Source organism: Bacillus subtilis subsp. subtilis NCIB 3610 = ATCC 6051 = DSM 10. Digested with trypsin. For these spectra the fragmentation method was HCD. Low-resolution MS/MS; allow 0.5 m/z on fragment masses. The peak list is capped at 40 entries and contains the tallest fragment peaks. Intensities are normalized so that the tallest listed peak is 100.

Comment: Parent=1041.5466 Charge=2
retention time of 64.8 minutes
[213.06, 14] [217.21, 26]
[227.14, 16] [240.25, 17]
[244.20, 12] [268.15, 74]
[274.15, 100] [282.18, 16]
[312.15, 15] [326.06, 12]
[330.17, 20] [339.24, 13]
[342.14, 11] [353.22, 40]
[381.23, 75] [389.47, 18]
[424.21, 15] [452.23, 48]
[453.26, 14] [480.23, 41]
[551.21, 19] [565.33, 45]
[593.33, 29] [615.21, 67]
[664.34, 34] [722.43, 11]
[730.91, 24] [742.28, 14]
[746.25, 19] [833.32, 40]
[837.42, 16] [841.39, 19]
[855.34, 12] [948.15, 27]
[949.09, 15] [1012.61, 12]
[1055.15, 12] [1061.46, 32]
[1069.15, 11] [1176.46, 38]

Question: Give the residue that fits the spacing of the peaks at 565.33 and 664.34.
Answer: The distance between the peaks is 99.01, which fits the residue mass of valine (V), 99.07.

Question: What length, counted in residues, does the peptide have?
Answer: A total of 19 residues.

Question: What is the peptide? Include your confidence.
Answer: LAPAVLVIEDIDSMPEDVR
Confidence: 99%
Competing matches: n/a

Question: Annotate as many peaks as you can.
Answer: 274.15: y2, 615.21: y5, 746.25: y6, 833.32: y7, 1061.46: y9, 1176.46: y10, 282.18: b3, 353.22: b4, 452.23: b5, 565.33: b6, 664.34: b7, 424.21: a5, 453.26: b5 M+1

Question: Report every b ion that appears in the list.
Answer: b3, b4, b5, b6 and b7.

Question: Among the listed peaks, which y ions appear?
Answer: y2, y5, y6, y7, y9 and y10.

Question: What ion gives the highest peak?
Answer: The signal at m/z 274.15 is annotated y2: the last 2 residues (VR), charge 1+.